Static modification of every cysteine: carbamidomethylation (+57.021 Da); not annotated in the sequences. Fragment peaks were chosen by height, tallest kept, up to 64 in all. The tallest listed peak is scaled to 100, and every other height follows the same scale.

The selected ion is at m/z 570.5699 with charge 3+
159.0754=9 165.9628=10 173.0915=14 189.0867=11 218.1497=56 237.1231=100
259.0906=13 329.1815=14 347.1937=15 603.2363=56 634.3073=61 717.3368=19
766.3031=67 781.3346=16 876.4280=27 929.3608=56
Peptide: DTDRDYYM[Oxidation]SAEEAK, probability 0.90
Mods: oxidation on M8 | Monoisotopic mass: 1708.6886 Da | Precursor error: -0.5 ppm | Share of listed intensity explained: 72% | Measured neutral mass: 1708.688 Da | Residues whose order the peaks leave open: D1-D5, S9-E11, A13-K14
Fragment assignments: 218.1497 -> y(2), 347.1937 -> y(3), 634.3073 -> y(6), 781.3346 -> y(7), 603.2363 -> b(5), 766.3031 -> b(6), 929.3608 -> b(7), 329.1815 -> y(3)-H2O, 717.3368 -> y(7)-CH4SO, 189.0867 -> a(2), 159.0754 -> int. SA, 259.0906 -> int. EE

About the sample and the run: Recorded for this sample: organism: Trichodesmium; material: colonies of mixed morphology; setting: open ocean surface, subtropical Atlantic; extract: SDS protein extract, tryptic digest. The enzyme used for digestion was trypsin. Spectrometer: Q Exactive HF.